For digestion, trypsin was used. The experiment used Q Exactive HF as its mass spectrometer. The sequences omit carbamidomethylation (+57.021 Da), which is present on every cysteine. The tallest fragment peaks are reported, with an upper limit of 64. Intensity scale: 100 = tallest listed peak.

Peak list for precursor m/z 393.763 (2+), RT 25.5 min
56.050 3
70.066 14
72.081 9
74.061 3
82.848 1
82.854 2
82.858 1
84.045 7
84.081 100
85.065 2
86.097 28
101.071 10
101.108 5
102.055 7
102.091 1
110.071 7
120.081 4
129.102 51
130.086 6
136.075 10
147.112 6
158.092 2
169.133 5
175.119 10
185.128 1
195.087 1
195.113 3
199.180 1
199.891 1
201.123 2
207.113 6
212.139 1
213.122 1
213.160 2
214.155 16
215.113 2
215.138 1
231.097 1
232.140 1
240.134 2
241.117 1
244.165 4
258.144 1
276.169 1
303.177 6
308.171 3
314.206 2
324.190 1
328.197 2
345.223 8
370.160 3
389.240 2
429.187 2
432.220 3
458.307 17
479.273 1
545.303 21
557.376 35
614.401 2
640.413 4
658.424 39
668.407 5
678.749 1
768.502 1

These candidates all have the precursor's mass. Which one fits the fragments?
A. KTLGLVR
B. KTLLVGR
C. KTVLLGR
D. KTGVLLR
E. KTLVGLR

C, namely KTVLLGR. Count of matched b and y ions: 3 for A, 4 for B, 6 for C, 3 for D and 4 for E.

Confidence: 0.99
Assigned peaks:
175.12,y1
232.14,y2
345.22,y3
458.31,y4
557.38,y5
658.42,y6
158.09,y1-NH3
215.11,y2-NH3
328.20,y3-NH3
640.41,y6-H2O
212.14,b2-H2O
213.12,b2-NH3
101.11,a1
314.21,TVL internal
72.08,imm(V)
74.06,imm(T)
84.08,imm(K-NH3)
86.10,imm(L/I)